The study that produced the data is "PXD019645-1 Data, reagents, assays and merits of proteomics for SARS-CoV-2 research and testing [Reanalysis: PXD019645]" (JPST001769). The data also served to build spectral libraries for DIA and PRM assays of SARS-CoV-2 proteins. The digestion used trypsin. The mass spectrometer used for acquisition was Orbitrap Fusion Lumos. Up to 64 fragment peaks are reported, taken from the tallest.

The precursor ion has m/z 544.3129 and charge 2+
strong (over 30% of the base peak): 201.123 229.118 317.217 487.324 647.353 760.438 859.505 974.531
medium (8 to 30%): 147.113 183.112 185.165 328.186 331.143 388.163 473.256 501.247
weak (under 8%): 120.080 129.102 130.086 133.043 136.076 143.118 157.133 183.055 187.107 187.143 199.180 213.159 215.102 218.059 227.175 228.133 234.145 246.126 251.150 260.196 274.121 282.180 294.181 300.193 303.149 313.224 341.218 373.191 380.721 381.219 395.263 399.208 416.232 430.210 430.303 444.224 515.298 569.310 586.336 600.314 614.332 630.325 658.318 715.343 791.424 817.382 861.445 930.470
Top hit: IDVLC(cam)GIGIK
Match confidence: 0.99
Modified residues: carbamidomethylation on C5; Monoisotopic mass: 1086.6107 Da; Explained intensity: 84%; Bond coverage: 9 of 9; Neutral mass: 1086.611 Da; Stretches of unproven order: none
Labelled peaks: 147.113 is y(1); 260.196 is y(2); 317.217 is y(3); 430.303 is y(4); 487.324 is y(5); 647.353 is y(6); 760.438 is y(7); 380.721 is y(7) 2+; 859.505 is y(8); 974.531 is y(9); 229.118 is b(2); 328.186 is b(3); 658.318 is b(6); 129.102 is y(1)-H2O; 130.086 is y(1)-NH3; 630.325 is y(6)-NH3; 201.123 is a(2); 300.193 is a(3); 185.165 is internal VL-CO; 187.107 is internal DV-CO; 213.159 is internal VL; 215.102 is internal DV; 218.059 is internal C(cam)G; 228.133 is internal GIG; 246.126 is internal LC(cam)-CO; 274.121 is internal LC(cam); 331.143 is internal LC(cam)G; 341.218 is internal GIGI; 373.191 is internal VLC(cam); 388.163 is internal C(cam)GIG; 430.210 is internal VLC(cam)G; 444.224 is internal LC(cam)GI; 133.043 is imm C(cam)